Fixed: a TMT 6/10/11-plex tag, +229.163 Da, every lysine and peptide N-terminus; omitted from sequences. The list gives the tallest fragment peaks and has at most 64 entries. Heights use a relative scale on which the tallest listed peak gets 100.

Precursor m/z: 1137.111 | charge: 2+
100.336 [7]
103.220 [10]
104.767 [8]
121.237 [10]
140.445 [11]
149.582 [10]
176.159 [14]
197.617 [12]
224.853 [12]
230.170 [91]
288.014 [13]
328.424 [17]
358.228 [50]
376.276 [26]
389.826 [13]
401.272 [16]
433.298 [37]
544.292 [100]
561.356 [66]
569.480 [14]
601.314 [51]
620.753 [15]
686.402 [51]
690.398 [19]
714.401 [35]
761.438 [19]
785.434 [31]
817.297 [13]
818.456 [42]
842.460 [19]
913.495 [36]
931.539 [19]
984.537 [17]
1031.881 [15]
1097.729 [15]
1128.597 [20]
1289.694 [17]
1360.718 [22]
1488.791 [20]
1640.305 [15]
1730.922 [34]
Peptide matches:
- GAADGLAGAAGATELGAEGAGK	99%
PTMs: only the fixed ones; Explained intensity: 76%; Cleavages seen: 15 of 21; Protein match: Interferon regulatory factor 2 binding protein 2 (IRF2BP2, A0A8C0MGS1); Position in protein: 275-296; Taxon: Canis lupus; Order not fixed by the main ion series: G1-A2, A3-D4, G11-E14, G19-A20
Peak identities: 376.276: y1; 433.298: y2; 561.356: y4; 690.398: y5; 761.438: y6; 818.456: y7; 931.539: y8; 1289.694: y12; 1360.718: y13; 1488.791: y15; 358.228: b2; 544.292: b4; 601.314: b5; 714.401: b6; 785.434: b7; 842.460: b8; 913.495: b9; 984.537: b10; 401.272: a3; 686.402: a6; 1128.597: p-NH3 2+; 230.170: tag ion

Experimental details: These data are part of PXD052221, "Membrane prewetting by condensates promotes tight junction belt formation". Source organism: Canis lupus familiaris. Conditions of this sample: strain: MDCK-II. Protein digestion was performed with trypsin. For these measurements the instrument was Orbitrap Fusion Lumos.